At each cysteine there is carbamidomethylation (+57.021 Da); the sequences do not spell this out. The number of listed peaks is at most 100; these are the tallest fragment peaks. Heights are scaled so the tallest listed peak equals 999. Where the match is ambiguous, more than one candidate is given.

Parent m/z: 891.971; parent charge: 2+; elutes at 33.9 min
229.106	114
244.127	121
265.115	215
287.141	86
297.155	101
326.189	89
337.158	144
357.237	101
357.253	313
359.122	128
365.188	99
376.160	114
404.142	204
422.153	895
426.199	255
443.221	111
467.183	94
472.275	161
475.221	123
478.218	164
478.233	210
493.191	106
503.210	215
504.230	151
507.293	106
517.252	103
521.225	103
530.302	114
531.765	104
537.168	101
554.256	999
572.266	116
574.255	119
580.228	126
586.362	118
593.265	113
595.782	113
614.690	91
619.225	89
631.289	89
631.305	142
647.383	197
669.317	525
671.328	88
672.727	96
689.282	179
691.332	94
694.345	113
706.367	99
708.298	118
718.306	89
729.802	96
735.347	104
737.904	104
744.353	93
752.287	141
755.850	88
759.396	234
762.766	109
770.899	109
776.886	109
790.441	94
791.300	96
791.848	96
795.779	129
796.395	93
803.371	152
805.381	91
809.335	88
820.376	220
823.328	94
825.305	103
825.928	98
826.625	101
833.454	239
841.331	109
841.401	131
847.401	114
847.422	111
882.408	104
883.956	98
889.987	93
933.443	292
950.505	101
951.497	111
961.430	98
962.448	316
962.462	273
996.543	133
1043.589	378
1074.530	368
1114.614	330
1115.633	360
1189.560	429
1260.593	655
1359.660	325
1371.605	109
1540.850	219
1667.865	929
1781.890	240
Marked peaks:
m/z 244.127: y2
m/z 572.266: y5
m/z 669.317: y6
m/z 950.505: y9
m/z 647.383: b5
m/z 833.454: b7
m/z 1043.589: b9
m/z 1114.614: b10
m/z 1667.865: b15
m/z 297.155: y3-H2O
m/z 426.199: y4-H2O
m/z 554.256: y5-H2O
m/z 825.928: b15-NH3(2+)
m/z 507.293: internal-PIAPQ
Rank 1: LTIYRGEPIAPQEAQP
Probability: 90%
Modified residues: none | Chemical formula: C80H127N21O25 | Monoisotopic mass: 1781.9312 Da | Matched intensity: 25% | Cleavages seen: 7 of 15 | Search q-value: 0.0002 | Protein match: Glucosyltransferase (CCNA_00501, A0A0H3C602) | Precursor neutral mass: 1781.927 Da | Order taken from the database: L1-R5, G6-E7, P8-I9, Q12-A14
Looks chimeric with: EYEVADIDSETGDPIK (2+, m/z 890.91): b3 422.153, y4 472.275, b4 521.225, y10 1074.530, y11 1189.560, y12 1260.593, y13 1359.660

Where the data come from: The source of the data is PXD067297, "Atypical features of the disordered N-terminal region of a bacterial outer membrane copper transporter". Source species: Caulobacter vibrioides NA1000. Digestion of the proteins employed trypsin. The instrument used was timsTOF Pro.